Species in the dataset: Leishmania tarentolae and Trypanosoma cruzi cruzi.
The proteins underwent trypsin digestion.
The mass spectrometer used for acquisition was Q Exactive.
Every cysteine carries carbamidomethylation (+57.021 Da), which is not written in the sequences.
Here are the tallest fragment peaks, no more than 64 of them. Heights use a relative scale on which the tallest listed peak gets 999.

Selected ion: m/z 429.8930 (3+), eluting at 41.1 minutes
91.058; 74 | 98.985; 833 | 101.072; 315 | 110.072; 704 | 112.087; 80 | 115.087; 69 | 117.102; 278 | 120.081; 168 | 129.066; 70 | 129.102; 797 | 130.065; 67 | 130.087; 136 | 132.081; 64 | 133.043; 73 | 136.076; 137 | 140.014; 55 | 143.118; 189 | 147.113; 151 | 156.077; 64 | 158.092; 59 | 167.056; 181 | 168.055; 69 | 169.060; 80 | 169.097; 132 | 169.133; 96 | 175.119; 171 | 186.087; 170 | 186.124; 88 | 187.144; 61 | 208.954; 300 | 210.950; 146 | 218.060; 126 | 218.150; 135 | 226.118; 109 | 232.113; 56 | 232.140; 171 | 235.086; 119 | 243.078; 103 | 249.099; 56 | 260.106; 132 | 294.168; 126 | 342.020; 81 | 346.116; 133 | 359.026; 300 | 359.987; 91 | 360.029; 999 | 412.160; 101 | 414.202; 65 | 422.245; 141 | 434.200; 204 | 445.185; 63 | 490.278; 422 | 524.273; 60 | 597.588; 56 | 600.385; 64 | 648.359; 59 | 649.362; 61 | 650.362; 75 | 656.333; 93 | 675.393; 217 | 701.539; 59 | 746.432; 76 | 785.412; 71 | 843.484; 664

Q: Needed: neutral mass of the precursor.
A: The m/z less the proton mass (1.00728), all multiplied by 3, is 1286.657 Da.

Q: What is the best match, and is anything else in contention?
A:
1) VCGQPAGKPFAR: confident, 99%

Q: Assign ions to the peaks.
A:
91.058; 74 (unassigned) | 98.985; 833 (unassigned) | 101.072; 315 (imm Q) | 110.072; 704 (unassigned) | 112.087; 80 (imm R-NH3) | 115.087; 69 (unassigned) | 117.102; 278 (unassigned) | 120.081; 168 (imm F) | 129.066; 70 (unassigned) | 129.102; 797 (unassigned) | 130.065; 67 (unassigned) | 130.087; 136 (unassigned) | 132.081; 64 (unassigned) | 133.043; 73 (imm C(cam)) | 136.076; 137 (unassigned) | 140.014; 55 (unassigned) | 143.118; 189 (unassigned) | 147.113; 151 (unassigned) | 156.077; 64 (unassigned) | 158.092; 59 (y1-NH3) | 167.056; 181 (unassigned) | 168.055; 69 (unassigned) | 169.060; 80 (unassigned) | 169.097; 132 (unassigned) | 169.133; 96 (unassigned) | 175.119; 171 (y1) | 186.087; 170 (unassigned) | 186.124; 88 (unassigned) | 187.144; 61 (unassigned) | 208.954; 300 (unassigned) | 210.950; 146 (unassigned) | 218.060; 126 (unassigned) | 218.150; 135 (unassigned) | 226.118; 109 (unassigned) | 232.113; 56 (a2) | 232.140; 171 (unassigned) | 235.086; 119 (unassigned) | 243.078; 103 (unassigned) | 249.099; 56 (unassigned) | 260.106; 132 (b2) | 294.168; 126 (unassigned) | 342.020; 81 (unassigned) | 346.116; 133 (unassigned) | 359.026; 300 (unassigned) | 359.987; 91 (unassigned) | 360.029; 999 (unassigned) | 412.160; 101 (unassigned) | 414.202; 65 (unassigned) | 422.245; 141 (y8++) | 434.200; 204 (unassigned) | 445.185; 63 (b4) | 490.278; 422 (y4) | 524.273; 60 (unassigned) | 597.588; 56 (unassigned) | 600.385; 64 (unassigned) | 648.359; 59 (unassigned) | 649.362; 61 (unassigned) | 650.362; 75 (unassigned) | 656.333; 93 (unassigned) | 675.393; 217 (y6) | 701.539; 59 (unassigned) | 746.432; 76 (y7) | 785.412; 71 (unassigned) | 843.484; 664 (y8)

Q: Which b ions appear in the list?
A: b2 and b4.

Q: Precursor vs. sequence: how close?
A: Referenced to the computed m/z of 429.8924, the error is +1.4 ppm.